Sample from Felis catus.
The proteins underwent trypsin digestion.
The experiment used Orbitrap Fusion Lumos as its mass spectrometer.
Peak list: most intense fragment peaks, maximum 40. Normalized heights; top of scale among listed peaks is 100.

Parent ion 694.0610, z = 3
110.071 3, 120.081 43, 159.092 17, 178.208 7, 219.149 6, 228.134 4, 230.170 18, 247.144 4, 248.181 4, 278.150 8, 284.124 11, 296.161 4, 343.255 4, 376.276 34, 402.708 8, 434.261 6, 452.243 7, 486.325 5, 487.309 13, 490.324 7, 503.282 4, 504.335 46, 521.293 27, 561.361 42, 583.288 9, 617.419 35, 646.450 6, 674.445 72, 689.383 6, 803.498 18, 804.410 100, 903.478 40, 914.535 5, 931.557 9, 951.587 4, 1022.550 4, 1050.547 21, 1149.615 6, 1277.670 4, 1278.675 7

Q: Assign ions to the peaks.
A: 804.410 b6 | 504.335 y2 | 120.081 imm(F) | 903.478 b7 | 617.419 y3 | 376.276 y1 | 521.293 b3 | 1050.547 b8 | 803.498 y4 | 230.170 tag ion | 159.092 imm(W) | 487.309 y2-17 | 284.124 int. PAD | 931.557 y5 | 1149.615 b9 | 434.261 b2 | 689.383 b5 | 219.149 int. VF-28 | 486.325 y2-18 | 914.535 y5-17 | 1277.670 b10 | 1022.550 a8 | 503.282 b3-18 | 247.144 int. VF | 228.134 int. VQ

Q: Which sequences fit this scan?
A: (+229.16)-GFSPADVFVQWLQK(+229.16)
Assignment confidence: 99%

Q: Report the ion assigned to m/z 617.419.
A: That peak, m/z 617.419, is y3: the last 3 residues (LQK), charge 1+.